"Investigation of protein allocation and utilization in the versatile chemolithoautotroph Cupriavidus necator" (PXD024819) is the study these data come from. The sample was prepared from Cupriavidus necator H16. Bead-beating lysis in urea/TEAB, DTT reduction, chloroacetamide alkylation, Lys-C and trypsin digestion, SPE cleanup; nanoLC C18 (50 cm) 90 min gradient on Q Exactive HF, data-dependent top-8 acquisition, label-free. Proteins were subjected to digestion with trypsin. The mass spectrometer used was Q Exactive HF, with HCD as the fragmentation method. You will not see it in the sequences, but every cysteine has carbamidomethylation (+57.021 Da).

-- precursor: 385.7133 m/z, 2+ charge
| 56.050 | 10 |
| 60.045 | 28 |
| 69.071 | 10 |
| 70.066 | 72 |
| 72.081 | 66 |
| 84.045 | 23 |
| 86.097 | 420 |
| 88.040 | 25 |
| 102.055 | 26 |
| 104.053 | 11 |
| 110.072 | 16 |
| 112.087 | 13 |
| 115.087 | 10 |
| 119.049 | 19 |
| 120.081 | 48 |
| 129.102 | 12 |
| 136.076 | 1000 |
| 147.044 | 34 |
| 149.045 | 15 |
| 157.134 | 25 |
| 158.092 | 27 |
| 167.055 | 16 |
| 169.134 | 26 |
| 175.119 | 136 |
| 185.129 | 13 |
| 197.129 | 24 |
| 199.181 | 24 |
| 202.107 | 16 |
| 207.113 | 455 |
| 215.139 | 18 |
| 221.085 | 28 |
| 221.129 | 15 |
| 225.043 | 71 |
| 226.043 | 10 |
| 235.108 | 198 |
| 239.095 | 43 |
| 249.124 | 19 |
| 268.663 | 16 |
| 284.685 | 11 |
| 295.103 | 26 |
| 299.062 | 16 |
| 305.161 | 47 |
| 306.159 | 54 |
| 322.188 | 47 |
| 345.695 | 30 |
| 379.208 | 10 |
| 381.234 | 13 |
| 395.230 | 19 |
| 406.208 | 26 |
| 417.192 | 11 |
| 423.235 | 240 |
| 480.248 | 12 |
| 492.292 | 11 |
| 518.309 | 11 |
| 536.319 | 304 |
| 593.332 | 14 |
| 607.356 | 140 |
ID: YAIHPVA
Match probability: 0.70
Competing matches: another sequence or form (0.30)
Peak annotations: 136.076 immonium Y | 207.113 a(2) | 86.097 immonium L/I | 536.319 y(5) | 423.235 y(4) | 235.108 b(2) | 607.356 y(6) | 70.066 immonium P | 72.081 immonium V | 322.188 internal AIH | 169.134 internal PV-CO | 157.134 internal AI-CO | 197.129 internal PV | 268.663 y(5)++ | 110.072 immonium H | 185.129 internal AI